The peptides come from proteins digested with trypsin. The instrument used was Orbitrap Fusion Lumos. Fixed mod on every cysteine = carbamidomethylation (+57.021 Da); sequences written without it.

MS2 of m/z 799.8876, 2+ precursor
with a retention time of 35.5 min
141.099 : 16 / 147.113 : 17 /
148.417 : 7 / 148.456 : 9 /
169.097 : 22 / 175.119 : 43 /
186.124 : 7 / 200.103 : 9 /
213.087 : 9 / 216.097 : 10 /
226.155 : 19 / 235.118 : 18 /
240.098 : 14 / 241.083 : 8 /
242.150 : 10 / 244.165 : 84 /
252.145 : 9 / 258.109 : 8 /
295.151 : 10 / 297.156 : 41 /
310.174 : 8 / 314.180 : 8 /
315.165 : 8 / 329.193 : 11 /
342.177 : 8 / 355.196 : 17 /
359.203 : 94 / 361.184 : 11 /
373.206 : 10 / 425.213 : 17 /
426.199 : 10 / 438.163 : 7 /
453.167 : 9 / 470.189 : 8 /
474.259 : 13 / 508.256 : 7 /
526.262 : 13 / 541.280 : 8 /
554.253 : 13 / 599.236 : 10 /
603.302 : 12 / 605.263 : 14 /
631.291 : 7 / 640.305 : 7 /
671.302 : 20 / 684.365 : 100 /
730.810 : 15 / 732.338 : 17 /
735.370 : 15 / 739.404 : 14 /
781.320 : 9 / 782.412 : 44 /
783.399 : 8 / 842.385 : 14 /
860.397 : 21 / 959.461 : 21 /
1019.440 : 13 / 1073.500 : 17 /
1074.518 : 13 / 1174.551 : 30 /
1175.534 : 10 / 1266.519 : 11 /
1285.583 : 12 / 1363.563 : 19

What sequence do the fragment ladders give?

Precursor neutral mass is 1597.761 Da (m/z 799.8876, charge state 2+).

The y ladder begins at 19.018 (water plus a proton) and is read from the C-terminus:
y1 147.113: +128.095 = K
y2 244.165: +97.052 = P
y3 373.206: +129.041 = E
y4 474.259: +101.053 = T
y5 603.302: +129.043 = E
y6 732.338: +129.036 = E
y7 860.397: +128.059 = Q
y8 959.461: +99.064 = V
y9 1073.500: +114.039 = N
y10 1174.551: +101.051 = T
Whole peptide (MH+) minus the last y ion: 424.22 = a gap, not read here

b series, read from the N-terminus, starting from a proton (1.007):
b2 169.097: +168.090 = a mass that would fit A + P
b3 297.156: +128.059 = Q
b4 425.213: +128.057 = Q
b5 526.262: +101.049 = T
b6 640.305: +114.043 = N

Combined: [168.090 Da]QQTNVQEETEPK. These steps give only the mass of each gap.

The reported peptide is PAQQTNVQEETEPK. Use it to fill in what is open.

168.090: PA, 168.090 by calculation
The peptide's calculated mass is 1597.758 Da.

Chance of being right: 99%
Labelled peaks:
y1	147.113
b2	169.097
y2-H2O	226.155
y2	244.165
b3	297.156
int TNV	315.165
int NVQ	342.177
y3-H2O	355.196
y3	373.206
b4	425.213
y4	474.259
b5-H2O	508.256
b5	526.262
y5	603.302
b6	640.305
y6	732.338
y7-H2O	842.385
y7	860.397
y8	959.461
y9	1073.500
y10	1174.551
y11-NH3	1285.583